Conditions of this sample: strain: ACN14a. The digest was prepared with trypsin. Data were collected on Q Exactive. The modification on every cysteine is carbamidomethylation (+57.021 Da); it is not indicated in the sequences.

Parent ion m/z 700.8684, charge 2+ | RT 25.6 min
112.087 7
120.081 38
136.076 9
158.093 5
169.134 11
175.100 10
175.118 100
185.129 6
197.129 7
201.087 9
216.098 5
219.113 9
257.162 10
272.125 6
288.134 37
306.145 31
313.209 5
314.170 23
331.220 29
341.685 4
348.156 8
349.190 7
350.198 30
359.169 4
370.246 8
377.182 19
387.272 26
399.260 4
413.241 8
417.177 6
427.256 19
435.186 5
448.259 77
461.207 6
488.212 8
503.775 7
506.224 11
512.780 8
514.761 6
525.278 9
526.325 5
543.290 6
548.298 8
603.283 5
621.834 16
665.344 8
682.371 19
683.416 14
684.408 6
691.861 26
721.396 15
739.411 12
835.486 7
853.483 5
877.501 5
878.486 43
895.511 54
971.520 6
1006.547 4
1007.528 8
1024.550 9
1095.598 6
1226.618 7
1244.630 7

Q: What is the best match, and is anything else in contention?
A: ASFAEPVPAAERR [very strong, 99%]

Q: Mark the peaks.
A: 112.087 Imm-R-NH3, 120.081 Imm-F, 158.093 y1-NH3, 169.134 internal-PV-CO, 175.118 y1, 197.129 internal-PV, 201.087 internal-AE, 219.113 internal-FA, 272.125 internal-AAE, 288.134 b3-H2O, 306.145 b3, 313.209 y2-H2O, 331.220 y2, 341.685 y6-NH3++, 348.156 internal-FAE, 349.190 a4, 350.198 y6++, 359.169 b4-H2O, 377.182 b4, 435.186 internal-SFAE, 448.259 y8++, 488.212 b5-H2O, 503.775 y9-H2O++, 506.224 b5, 512.780 y9++, 525.278 internal-PAAER, 548.298 y10++, 603.283 b6, 621.834 y11++, 665.344 y12++, 691.861 precursor-H2O++, 877.501 y8-H2O, 878.486 y8-NH3, 895.511 y8, 1006.547 y9-H2O, 1007.528 y9-NH3, 1024.550 y9, 1095.598 y10, 1226.618 b12

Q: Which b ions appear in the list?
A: b3, b4, b5, b6 and b12.

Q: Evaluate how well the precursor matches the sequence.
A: The error is +1.0 ppm, given a calculated m/z of 700.8677.